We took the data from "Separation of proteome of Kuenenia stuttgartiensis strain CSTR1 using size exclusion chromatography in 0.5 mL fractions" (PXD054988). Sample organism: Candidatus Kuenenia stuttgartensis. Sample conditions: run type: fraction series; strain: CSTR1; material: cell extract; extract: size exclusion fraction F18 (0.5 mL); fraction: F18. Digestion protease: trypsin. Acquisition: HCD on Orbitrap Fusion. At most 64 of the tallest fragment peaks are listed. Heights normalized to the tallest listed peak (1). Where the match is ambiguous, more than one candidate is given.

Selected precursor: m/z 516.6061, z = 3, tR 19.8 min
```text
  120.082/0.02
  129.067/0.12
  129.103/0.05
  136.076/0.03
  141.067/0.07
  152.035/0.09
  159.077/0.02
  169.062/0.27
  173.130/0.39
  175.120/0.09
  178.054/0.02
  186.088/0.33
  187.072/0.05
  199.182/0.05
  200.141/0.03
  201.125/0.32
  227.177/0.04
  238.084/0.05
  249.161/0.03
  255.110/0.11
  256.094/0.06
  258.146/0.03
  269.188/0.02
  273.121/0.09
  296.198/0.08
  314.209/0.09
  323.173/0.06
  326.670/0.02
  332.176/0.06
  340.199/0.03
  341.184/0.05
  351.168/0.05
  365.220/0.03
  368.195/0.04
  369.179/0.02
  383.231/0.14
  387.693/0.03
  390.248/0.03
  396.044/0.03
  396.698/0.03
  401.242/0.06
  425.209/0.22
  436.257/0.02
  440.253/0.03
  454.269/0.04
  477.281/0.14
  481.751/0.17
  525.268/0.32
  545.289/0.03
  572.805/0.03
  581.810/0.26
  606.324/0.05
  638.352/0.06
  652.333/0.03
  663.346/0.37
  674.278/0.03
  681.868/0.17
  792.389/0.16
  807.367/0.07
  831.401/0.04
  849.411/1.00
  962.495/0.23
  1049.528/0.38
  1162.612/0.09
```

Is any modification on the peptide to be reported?
Nope.

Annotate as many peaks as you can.
159.08 → int(GE-CO)
169.06 → b2-NH3
173.13 → int(SL-CO)
175.12 → y1
186.09 → b2
187.07 → int(GE)
199.18 → int(LL-CO)
201.13 → int(SL)
227.18 → int(LL)
255.11 → b3-H2O
256.09 → b3-NH3
258.15 → int(SIG)
273.12 → b3
296.20 → int(SLL-H2O)
314.21 → int(SLL)
323.17 → y6-H2O²⁺
332.18 → y6²⁺
368.20 → b4-H2O
369.18 → b4-NH3
387.69 → y7-H2O²⁺
390.25 → y3
396.70 → y7²⁺
401.24 → int(SLLS)
425.21 → y8²⁺
477.28 → y4
481.75 → y9²⁺
525.27 → y10²⁺
572.81 → y11-H2O²⁺
581.81 → y11²⁺
606.32 → y5
638.35 → y12²⁺
663.35 → y6
681.87 → y13²⁺
792.39 → y7
831.40 → y8-H2O
849.41 → y8
962.50 → y9
1049.53 → y10
1162.61 → y11

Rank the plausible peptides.
GQSLLSIGEGESSKR
Reliability: high

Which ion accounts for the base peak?
The peak at m/z 849.411 is the ion y8, which here means the last 8 residues (GEGESSKR), charge 1+.

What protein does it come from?
TldE/PmbA protein, part of proposed TldE/TldD proteolytic complex (KsCSTR_33570, Q1Q4D3, Kuenenia stuttgartiensis), residues 174 to 188 (not unique: other genes encoding it, 1).

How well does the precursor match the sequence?
Against the calculated m/z of 516.6056, the error is +0.9 ppm.